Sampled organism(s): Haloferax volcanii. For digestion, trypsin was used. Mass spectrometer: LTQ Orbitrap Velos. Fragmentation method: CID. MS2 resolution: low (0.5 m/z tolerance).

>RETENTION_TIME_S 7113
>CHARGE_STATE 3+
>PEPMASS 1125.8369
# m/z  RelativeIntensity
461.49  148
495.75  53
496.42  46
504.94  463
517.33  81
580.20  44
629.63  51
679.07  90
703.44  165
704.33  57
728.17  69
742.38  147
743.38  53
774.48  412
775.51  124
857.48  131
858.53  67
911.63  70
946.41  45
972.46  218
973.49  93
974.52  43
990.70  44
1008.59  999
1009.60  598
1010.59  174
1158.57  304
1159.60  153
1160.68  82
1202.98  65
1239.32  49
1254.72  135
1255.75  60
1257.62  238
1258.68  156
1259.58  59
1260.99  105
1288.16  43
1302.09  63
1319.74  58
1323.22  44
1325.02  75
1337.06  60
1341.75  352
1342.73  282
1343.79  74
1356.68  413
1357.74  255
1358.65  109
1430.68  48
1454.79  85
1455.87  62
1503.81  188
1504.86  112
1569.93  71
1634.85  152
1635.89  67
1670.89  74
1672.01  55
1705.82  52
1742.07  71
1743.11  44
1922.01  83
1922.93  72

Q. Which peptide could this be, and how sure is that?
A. (-17.03)-QMREVDDDGEVVFMATDISMDPHAGEIATGR (almost certain, 99%)

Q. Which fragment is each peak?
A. 1008.59: y(10)+ | 1009.60: y(10)+ iso1 | 504.94: y(10)++ | 1356.68: b(12)+ | 774.48: y(8)+ | 1341.75: y(13)+ | 1158.57: b(10)+ | 1342.73: y(13)+ iso1 | 1357.74: b(12)+ iso1 | 1257.62: b(11)+ | 972.46: b(8)+ | 1503.81: b(13)+ | 703.44: y(7)+ | 1258.68: b(11)+ iso1 | 1159.60: b(10)+ iso1 | 1634.85: b(14)+ | 742.38: b(6)+ | 1254.72: y(12)+ | 857.48: b(7)+ | 775.51: y(8)+ iso1 | 1504.86: b(13)+ iso1 | 973.49: b(8)+ iso1 | 679.07: b(12)++ | 1454.79: y(14)+ | 1922.01: b(17)+ | 517.33: y(5)+ | 1670.89: y(16)+ | 1922.93: b(17)+ iso1 | 1569.93: y(15)+ | 1742.07: y(17)+ | 911.63: y(9)+ | 728.17: y(14)++ | 858.53: b(7)+ iso1 | 1635.89: b(14)+ iso1 | 1202.98: y(23)++ | 1455.87: y(14)+ iso1 | 1337.06: b(24)++ | 1255.75: y(12)+ iso1 | 704.33: y(7)+ iso1 | 1672.01: y(16)+ iso1 | 743.38: b(6)+ iso1 | 1705.82: b(15)+ | 990.70: y(10)-H2O+ | 1743.11: y(17)+ iso1

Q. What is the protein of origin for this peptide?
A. Elongation factor 2 (fusA, A0A558GC71), residues 281 to 311 (shared; other genes: 1).

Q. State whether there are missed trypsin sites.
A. missed=1; after R3.

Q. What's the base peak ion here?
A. The identity of the m/z 1008.59 peak is y(10)+: the last 10 residues (PHAGEIATGR), charge 1+.